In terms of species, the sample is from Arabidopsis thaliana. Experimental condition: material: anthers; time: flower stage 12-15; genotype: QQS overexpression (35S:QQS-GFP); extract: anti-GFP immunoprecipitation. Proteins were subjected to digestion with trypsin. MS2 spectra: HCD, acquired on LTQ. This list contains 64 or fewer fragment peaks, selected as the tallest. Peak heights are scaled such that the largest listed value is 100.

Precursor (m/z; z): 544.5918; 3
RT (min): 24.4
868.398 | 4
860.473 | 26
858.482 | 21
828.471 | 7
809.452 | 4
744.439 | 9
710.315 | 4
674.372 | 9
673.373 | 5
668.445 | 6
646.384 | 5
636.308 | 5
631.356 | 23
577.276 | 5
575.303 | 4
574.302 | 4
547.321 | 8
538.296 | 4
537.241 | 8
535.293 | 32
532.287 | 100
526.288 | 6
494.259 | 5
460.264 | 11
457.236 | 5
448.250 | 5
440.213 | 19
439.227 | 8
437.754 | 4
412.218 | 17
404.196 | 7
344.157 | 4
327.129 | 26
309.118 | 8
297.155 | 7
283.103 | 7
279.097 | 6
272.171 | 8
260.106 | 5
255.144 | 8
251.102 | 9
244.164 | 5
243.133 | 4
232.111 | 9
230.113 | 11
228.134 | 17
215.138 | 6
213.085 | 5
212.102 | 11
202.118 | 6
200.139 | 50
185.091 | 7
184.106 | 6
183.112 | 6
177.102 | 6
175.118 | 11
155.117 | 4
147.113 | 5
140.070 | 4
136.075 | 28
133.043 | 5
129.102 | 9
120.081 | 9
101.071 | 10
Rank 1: NHGDLVQYQELC[+57.0215]R
How sure: 0.65
Other possibilities: none of these, probability 0.35
Precursor neutral mass: 1630.754 Da
Ion assignments:
- 101.071: immonium Q
- 133.043: immonium C(cam)
- 136.075: immonium Y
- 175.118: y1
- 537.241: b5
- 577.276: y4
- 636.308: b6
- 868.398: y6